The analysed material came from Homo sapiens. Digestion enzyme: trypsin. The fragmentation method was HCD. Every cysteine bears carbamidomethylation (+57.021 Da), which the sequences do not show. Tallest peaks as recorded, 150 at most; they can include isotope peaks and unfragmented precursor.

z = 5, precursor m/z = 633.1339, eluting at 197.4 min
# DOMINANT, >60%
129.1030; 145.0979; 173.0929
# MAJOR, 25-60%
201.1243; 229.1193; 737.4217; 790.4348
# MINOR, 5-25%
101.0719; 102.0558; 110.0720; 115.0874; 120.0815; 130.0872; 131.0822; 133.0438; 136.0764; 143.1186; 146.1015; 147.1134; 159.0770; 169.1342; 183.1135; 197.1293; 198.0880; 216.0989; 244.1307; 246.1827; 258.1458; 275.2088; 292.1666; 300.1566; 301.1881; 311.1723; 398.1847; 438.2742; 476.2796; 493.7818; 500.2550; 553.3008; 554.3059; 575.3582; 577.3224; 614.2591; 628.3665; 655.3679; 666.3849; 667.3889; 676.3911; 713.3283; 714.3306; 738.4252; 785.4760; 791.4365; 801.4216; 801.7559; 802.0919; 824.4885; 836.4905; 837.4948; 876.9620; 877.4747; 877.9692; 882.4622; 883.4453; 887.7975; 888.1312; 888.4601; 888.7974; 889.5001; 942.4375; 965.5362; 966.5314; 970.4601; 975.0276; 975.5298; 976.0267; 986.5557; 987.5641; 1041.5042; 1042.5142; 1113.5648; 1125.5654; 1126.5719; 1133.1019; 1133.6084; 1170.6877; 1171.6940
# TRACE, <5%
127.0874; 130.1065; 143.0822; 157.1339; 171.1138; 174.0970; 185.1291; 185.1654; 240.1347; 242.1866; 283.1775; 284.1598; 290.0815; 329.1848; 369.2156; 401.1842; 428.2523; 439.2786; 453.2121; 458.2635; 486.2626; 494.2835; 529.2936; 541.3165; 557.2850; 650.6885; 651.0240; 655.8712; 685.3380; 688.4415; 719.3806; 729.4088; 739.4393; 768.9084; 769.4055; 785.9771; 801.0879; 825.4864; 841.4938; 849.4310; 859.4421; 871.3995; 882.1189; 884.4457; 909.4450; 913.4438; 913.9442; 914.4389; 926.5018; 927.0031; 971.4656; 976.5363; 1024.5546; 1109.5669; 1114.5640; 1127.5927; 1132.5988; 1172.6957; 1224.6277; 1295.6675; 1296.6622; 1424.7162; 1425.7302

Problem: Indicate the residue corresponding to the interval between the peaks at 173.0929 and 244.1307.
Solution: The spacing comes out at 71.0378. That corresponds to alanine (A), residue mass 71.0371.

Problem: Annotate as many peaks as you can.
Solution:
y1: 147.1134
y2: 275.2088
y3: 438.2742
y4: 553.3008
y5: 666.3849
y6: 737.4217
y6^2: 369.2156
y7: 836.4905
y8: 965.5362
y9: 1125.5654
y10: 1224.6277
y11: 1295.6675
y12: 1424.7162
y15^2: 876.9620
y16^2: 926.5018
y17^2: 975.0276
y18^2: 1024.5546
y20^2: 1132.5988
y21^3: 801.0879
y23^3: 887.7975
b2: 173.0929
b3: 244.1307
y1-H2O: 129.1030
y1-NH3: 130.0872
b25-NH3^2: 1296.6622
a2: 145.0979
int ASG-H2O: 198.0880
int ASG: 216.0989
int SGI-H2O: 240.1347
int SGI: 258.1458
int PVS: 284.1598
int EAV: 300.1566
int KEA-H2O: 311.1723
int KEA: 329.1848
int PYH: 398.1847
int KEAV: 428.2523
int HSEV: 453.2121
int SLKE: 458.2635
int PYHSE: 614.2591
int PYHSEV: 713.3283
immonium E: 102.0558
immonium H: 110.0720
immonium C(cam): 133.0438
immonium Y: 136.0764
y1-H2O 13C: 130.1065
a2 13C: 146.1015
b2 13C: 174.0970
y3 13C: 439.2786
y4 13C: 554.3059
y5 13C: 667.3889
int PYHSEV 13C: 714.3306
y6 13C: 738.4252
y21^3 13C: 801.4216
y21^3 13C2: 801.7559
y21^3 13C3: 802.0919
y7 13C: 837.4948
y23^3 13C: 888.1312
y23^3 13C2: 888.4601
y23^3 13C3: 888.7974
y16^2 13C: 927.0031
y8 13C: 966.5314
y17^2 13C: 975.5298
y17^2 13C2: 976.0267
y17^2 13C3: 976.5363
y9 13C: 1126.5719
y20^2 13C: 1133.1019
y20^2 13C2: 1133.6084
y12 13C: 1425.7302

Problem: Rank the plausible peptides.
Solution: TAASGIPYHSEVPVSLKEAVCEVALDYKK, 0.99

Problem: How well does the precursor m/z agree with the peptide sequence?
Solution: Using the theoretical m/z of 633.1296, one obtains an error of +6.8 ppm.

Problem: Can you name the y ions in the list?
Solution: y1, y2, y3, y4, y5, y6, y7, y8, y9, y10, y11, y12, y15, y16, y17, y18, y20, y21 and y23.

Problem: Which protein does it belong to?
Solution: Spectrin beta chain, non-erythrocytic 1 (SPTBN1, Q01082), residues 2242 to 2270.

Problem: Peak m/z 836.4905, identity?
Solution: What appears at m/z 836.4905 is y7, namely the last 7 residues (VALDYKK), charge 1+.